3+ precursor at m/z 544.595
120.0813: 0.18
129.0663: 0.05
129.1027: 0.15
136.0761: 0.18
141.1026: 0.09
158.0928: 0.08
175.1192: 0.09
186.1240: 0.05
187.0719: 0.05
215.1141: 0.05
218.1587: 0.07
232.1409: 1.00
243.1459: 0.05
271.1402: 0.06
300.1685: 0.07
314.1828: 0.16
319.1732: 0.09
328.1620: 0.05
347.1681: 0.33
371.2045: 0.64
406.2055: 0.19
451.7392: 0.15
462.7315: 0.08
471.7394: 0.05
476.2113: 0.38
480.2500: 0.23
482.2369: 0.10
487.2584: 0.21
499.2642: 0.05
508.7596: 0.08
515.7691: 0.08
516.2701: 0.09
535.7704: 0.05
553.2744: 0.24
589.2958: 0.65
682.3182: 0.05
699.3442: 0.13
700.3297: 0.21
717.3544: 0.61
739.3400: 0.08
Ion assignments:
175.1192,y1 +R
232.1409,y2 +G
319.1732,y3 +S
406.2055,y4 +S
553.2744,y5 +F
682.3182,y6 +E
739.3400,y7 +G
314.1828,b2 +AK[+114.0429]
158.0928,y1-NH3
215.1141,y2-NH3
120.0813,F immonium
136.0761,Y immonium
Interpretation: AK[+114.0429]ELYSSGEFSSGR
How sure: 99%
Explained intensity: 33%
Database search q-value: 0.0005
Neutral mass: 1630.763 Da
Order not shown by the fragments: A1-K2, E3-S7

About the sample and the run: The sample under study is from Homo sapiens. Recorded for this sample: strain: U2OS; material: cells; treatment: MG132 (proteasome inhibitor); dose: 10 µM; time: 4 h; medium: DMEM with 10% fetal bovine serum; extract: diGly (K-ε-GG) antibody enrichment; fraction: pool P2. Protease: trypsin. The fragmentation method was HCD, and the measurements were made on Q Exactive.